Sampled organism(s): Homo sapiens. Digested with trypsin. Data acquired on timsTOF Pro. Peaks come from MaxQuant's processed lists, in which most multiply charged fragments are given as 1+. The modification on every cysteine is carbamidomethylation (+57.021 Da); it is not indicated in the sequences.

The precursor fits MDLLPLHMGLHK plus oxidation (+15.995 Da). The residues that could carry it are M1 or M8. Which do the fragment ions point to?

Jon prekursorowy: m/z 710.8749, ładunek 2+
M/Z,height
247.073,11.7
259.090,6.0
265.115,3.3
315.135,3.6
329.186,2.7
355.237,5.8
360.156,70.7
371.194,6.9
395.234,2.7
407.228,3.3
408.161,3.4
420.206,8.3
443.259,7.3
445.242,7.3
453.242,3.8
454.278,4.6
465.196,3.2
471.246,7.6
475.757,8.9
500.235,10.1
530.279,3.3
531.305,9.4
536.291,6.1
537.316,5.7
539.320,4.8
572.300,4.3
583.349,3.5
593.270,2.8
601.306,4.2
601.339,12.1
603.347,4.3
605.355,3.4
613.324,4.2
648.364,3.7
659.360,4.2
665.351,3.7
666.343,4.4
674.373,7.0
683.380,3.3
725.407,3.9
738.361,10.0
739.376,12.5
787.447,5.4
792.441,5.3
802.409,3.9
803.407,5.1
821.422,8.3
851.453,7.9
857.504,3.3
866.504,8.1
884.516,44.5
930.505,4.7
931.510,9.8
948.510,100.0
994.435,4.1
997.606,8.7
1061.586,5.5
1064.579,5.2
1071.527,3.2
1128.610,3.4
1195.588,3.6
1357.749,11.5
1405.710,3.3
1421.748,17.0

Agreement with b2 at 247.073, b3 at 360.156 and y8 at 948.510 is found for M8 but not for M1. The position is M8, as in MDLLPLHM[Oxidation]GLHK.

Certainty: 99%
Peak annotations:
m/z 247.073: b2
m/z 360.156: b3
m/z 454.278: y4
m/z 531.305: y9^2
m/z 601.306: y5
m/z 674.373: y6-64
m/z 683.380: b6
m/z 738.361: y6
m/z 851.453: y7
m/z 948.510: y8
m/z 1061.586: y9